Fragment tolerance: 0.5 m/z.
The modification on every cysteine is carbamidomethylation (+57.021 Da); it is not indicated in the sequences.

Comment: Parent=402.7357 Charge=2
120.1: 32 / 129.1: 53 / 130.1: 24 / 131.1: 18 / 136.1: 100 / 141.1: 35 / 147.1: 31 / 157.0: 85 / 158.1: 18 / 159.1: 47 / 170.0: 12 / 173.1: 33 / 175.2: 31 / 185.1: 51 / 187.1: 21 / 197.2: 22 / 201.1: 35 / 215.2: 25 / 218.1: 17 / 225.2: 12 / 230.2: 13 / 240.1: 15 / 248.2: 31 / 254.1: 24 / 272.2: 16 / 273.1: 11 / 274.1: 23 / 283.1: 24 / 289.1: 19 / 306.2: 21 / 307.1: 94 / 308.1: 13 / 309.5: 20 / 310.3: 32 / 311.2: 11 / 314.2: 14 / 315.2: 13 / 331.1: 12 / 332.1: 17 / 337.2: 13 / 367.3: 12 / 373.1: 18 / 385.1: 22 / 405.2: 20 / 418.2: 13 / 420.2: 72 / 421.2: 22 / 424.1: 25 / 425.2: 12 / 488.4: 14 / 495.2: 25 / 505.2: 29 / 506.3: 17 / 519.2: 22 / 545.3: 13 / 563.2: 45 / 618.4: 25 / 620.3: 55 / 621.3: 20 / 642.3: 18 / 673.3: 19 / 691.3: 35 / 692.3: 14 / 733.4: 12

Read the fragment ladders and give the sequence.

The 2+ precursor ion, m/z 402.7357, has neutral mass 803.457 Da.

With water plus a proton (19.018) as the starting point, the y ladder from the C-terminus reads:
y1 147.1: +128.1 = K/Q
y2 307.1: +160.0 = C(+57.02)
y3 420.2: +113.1 = L/I
y4 519.2: +99.0 = V
y5 620.3: +101.1 = T
y6 691.3: +71.0 = A
From the end of the y ladder to the whole peptide (MH+): 113.2 = L/I

Here is the b series, read from the N-terminus and starting from a proton (1.007):
b2 185.1: +184.1 = a gap that may be A + L/I, or P + S (this step gives no order)
b4 385.1: +200.0 = a gap that may be A + E, or L/I + S, or T + V (this step gives no order)
What is left from the last b ion to MH+ less water: 401.4 = residues left unassigned

The assignment is LATVLCK, and calculation gives its mass as 803.458 Da. These steps cannot tell L from I or K from Q.

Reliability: 99%
Fragment assignments: 129.1 is y1-H2O, 147.1 is y1, 157.0 is a2, 185.1 is b2, 289.1 is y2-H2O, 307.1 is y2, 367.3 is b4-H2O, 385.1 is b4, 420.2 is y3, 421.2 is y3 13C, 519.2 is y4, 620.3 is y5, 621.3 is y5 13C, 673.3 is y6-H2O, 691.3 is y6, 692.3 is y6 13C